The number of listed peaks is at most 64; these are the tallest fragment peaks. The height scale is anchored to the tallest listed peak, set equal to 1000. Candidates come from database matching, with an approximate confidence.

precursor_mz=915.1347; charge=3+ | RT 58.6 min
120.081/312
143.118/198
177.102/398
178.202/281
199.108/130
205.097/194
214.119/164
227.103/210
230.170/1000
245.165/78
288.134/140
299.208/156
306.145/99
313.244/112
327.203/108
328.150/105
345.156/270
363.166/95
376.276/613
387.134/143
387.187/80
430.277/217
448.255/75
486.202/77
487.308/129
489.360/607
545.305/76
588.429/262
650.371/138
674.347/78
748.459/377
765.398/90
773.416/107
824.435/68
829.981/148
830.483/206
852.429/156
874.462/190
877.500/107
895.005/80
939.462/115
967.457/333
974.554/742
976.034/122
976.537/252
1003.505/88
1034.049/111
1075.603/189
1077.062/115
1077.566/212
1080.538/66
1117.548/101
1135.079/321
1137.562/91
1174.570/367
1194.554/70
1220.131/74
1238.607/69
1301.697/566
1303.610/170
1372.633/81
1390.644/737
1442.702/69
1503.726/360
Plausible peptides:
* GFTGIDSDYEK[TMT6plex]PETPEC[Carbamidomethyl]VLK[TMT6plex] (almost certain)
Mass error: -0.2 ppm
Share of listed intensity explained: 61%
Cleavages seen: 14 of 19
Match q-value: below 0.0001
Precursor neutral mass: 2742.382 Da
Order taken from the database: G1-F2, I5-D6, S7-D8, Y9-E10, P12-E13
Assignments: 376.276 -> y(1), 489.360 -> y(2), 588.429 -> y(3), 748.459 -> y(4), 877.500 -> y(5), 974.554 -> y(6), 1075.603 -> y(7), 1301.697 -> y(9), 829.981 -> y(10)²⁺, 976.034 -> y(12)²⁺, 1077.062 -> y(14)²⁺, 205.097 -> b(2), 306.145 -> b(3), 363.166 -> b(4), 1442.702 -> b(11), 288.134 -> b(3)-H2O, 345.156 -> b(4)-H2O, 177.102 -> a(2), 199.108 -> internal-TP, 227.103 -> internal-PE, 328.150 -> internal-PET, 387.134 -> internal-PEC[Carbamidomethyl], 387.187 -> internal-TGID, 486.202 -> internal-PEC[Carbamidomethyl]V, 487.308 -> internal-EK[TMT6plex], 650.371 -> internal-YEK[TMT6plex], 765.398 -> internal-DYEK[TMT6plex], 120.081 -> Imm-F, 230.170 -> whole tag, 830.483 -> y(10)²⁺+i, 976.537 -> y(12)²⁺+i, 1077.566 -> y(14)²⁺+i

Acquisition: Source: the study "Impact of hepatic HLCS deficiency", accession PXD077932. Organism: Mus musculus. Sample details: run type: fraction series; material: liver; genotype: Hlcs floxed; time: 24 h fasted; tmt mix: eGFP-injected control and iCre-injected Hlcs liver knockout; fraction: 16. For digestion, trypsin was used. Setup: Orbitrap Fusion Lumos, HCD.